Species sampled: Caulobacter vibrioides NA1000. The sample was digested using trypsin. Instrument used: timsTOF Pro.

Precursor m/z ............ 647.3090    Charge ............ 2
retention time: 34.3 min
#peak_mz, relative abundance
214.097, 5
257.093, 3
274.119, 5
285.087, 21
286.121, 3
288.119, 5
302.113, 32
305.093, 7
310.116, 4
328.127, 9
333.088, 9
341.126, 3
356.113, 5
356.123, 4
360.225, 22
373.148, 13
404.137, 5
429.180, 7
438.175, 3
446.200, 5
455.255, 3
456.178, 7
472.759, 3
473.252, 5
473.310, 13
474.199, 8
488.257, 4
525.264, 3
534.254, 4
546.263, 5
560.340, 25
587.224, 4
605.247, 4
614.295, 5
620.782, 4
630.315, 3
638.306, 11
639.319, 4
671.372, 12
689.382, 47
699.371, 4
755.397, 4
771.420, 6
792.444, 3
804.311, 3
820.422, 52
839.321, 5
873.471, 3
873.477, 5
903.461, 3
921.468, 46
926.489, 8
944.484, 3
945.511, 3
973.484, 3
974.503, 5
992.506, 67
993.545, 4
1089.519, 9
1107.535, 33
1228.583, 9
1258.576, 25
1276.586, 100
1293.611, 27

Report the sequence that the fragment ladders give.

At charge 2+, a precursor m/z of 647.3090 gives a neutral mass of 1292.603 Da.

y series, C-terminal residue first, counted from water plus a proton (19.018):
y ion 360.225: +341.207 = an unresolved gap
y ion 473.310: +113.085 = L/I
y ion 560.340: +87.030 = S
y ion 689.382: +129.042 = E
y ion 820.422: +131.040 = M
y ion 921.468: +101.046 = T
y ion 992.506: +71.038 = A
y ion 1107.535: +115.029 = D
Spacing between the final y ion and MH+: 186.08 = W

b series | from N-terminus | start H+ (1.007):
b2 302.113: +301.106 = a gap that could be D + W
b3 373.148: +71.035 = A
b4 474.199: +101.051 = T
b5 605.247: +131.048 = M

The steps fix WDATMESL(341.207 Da), where a mass stands for residues that they leave open. L = Leu or Ile.

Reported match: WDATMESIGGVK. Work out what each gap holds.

341.207: GGVK, 341.206 by calculation
Its calculated mass is 1292.607 Da, and the precursor gives 1292.603.

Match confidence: 99%
Interpreted peaks:
m/z 360.225: y4
m/z 473.310: y5 +I
m/z 560.340: y6 +S
m/z 689.382: y7 +E
m/z 820.422: y8 +M
m/z 921.468: y9 +T
m/z 992.506: y10 +A
m/z 1107.535: y11 +D
m/z 302.113: b2 +WD
m/z 373.148: b3 +A
m/z 474.199: b4 +T
m/z 605.247: b5 +M
m/z 671.372: y7-18
m/z 903.461: y9-18
m/z 974.503: y10-18
m/z 1089.519: y11-18
m/z 587.224: b5-18
m/z 274.119: a2
m/z 446.200: a4
m/z 638.306: precursor-18^2+
m/z 1293.611: precursor
m/z 288.119: internal-DAT